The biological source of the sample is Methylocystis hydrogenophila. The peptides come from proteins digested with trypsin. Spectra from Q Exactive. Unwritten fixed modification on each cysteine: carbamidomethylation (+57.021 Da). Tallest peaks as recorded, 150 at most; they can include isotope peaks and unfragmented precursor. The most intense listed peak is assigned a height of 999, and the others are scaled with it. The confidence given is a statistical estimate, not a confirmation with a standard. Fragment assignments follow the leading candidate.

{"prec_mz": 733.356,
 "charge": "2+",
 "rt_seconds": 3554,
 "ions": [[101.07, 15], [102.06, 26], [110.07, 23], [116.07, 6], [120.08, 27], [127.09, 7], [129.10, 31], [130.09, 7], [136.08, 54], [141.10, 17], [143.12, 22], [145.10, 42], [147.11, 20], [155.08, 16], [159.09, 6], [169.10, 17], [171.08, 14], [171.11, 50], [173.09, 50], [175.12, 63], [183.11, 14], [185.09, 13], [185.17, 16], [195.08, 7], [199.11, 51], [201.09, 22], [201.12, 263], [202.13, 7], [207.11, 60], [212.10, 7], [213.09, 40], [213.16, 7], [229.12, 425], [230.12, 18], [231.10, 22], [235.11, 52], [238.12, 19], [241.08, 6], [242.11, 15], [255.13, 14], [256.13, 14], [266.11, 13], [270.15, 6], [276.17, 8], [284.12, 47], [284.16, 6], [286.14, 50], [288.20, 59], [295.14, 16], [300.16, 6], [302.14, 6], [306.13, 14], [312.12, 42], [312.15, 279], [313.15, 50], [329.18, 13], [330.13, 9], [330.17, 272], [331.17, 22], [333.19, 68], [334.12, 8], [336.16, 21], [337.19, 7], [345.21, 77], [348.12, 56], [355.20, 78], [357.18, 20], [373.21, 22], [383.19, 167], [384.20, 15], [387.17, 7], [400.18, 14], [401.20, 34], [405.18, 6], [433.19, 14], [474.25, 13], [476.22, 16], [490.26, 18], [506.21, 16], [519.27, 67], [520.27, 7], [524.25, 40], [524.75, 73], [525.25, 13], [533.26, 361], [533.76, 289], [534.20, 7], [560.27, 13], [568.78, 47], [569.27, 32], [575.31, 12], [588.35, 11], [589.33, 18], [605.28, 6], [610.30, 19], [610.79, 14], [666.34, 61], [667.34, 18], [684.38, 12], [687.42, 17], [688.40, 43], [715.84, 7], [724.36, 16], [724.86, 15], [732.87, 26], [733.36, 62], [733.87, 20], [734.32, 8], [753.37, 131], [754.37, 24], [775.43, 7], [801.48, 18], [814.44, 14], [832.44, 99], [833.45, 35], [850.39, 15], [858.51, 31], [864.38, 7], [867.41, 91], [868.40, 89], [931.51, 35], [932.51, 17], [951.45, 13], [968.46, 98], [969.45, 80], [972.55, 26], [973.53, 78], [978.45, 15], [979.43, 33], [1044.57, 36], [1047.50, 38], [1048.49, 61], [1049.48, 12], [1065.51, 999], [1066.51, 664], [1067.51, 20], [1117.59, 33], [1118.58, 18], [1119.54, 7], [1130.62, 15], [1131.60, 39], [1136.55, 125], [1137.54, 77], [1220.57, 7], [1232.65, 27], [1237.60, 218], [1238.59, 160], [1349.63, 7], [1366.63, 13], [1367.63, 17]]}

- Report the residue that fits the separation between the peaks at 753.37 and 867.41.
  The spacing comes out at 114.04. That corresponds to asparagine (N), residue mass 114.04.

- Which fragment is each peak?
  175.12 = y1, 276.17 = y2, 333.19 = y3, 519.27 = y4, 666.34 = y5, 753.37 = y6, 867.41 = y7, 968.46 = y8, 1065.51 = y9, 533.26 = y9²⁺, 1136.55 = y10, 568.78 = y10²⁺, 1237.60 = y11, 1366.63 = y12, 229.12 = b2, 330.17 = b3, 401.20 = b4, 850.39 = y7-NH3, 476.22 = y8-NH3²⁺, 1047.50 = y9-H2O, 1048.49 = y9-NH3, 524.25 = y9-H2O²⁺, 524.75 = y9-NH3²⁺, 1220.57 = y11-NH3, 610.30 = y11-H2O²⁺, 312.15 = b3-H2O, 383.19 = b4-H2O, 201.12 = a2, 373.21 = a4, 724.36 = parent-H2O²⁺, 141.10 = internal AP-CO, 145.10 = internal TA-CO, 155.08 = internal TA-H2O, 169.10 = internal AP, 171.11 = internal PT-CO, 173.09 = internal TA, 199.11 = internal PT, 207.11 = internal SF-CO, 213.09 = internal ET-H2O, 231.10 = internal ET, 235.11 = internal SF, 270.15 = internal TAP, 284.12 = internal ETA-H2O, 295.14 = internal PTN-H2O, 302.14 = internal ETA, 313.15 = internal PTN, 400.18 = internal PTNS, 102.06 = imm(E), 120.08 = imm(F), 159.09 = imm(W), 202.13 = a2 13C, 230.12 = b2 13C, 331.17 = b3 13C, 384.20 = b4-H2O 13C, 520.27 = y4 13C, 525.25 = y9-NH3²⁺ 13C, 533.76 = y9²⁺ 13C, 610.79 = y11-H2O²⁺ 13C, 667.34 = y5 13C, 724.86 = parent-H2O²⁺ 13C, 754.37 = y6 13C, 969.45 = y8 13C, 1066.51 = y9 13C, 1067.51 = y9 13C2, 1137.54 = y10 13C, 1238.59 = y11 13C, 1367.63 = y12 13C

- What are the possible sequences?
  VETAPTNSFWGTR
ID confidence: near certain, 99%

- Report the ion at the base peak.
  m/z 1065.51 is labelled y9, which refers to the last 9 residues (PTNSFWGTR), charge 1+.

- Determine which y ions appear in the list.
  y1, y2, y3, y4, y5, y6, y7, y8, y9, y10, y11 and y12.

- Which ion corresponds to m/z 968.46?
  The ion y8 accounts for m/z 968.46: the last 8 residues (TNSFWGTR), charge 1+.

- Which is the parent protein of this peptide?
  VOC family protein (F7D13_01350, A0ABX6EFQ2, Methylocystis rosea), residues 105 to 117; number of other genes with the same peptide: 1.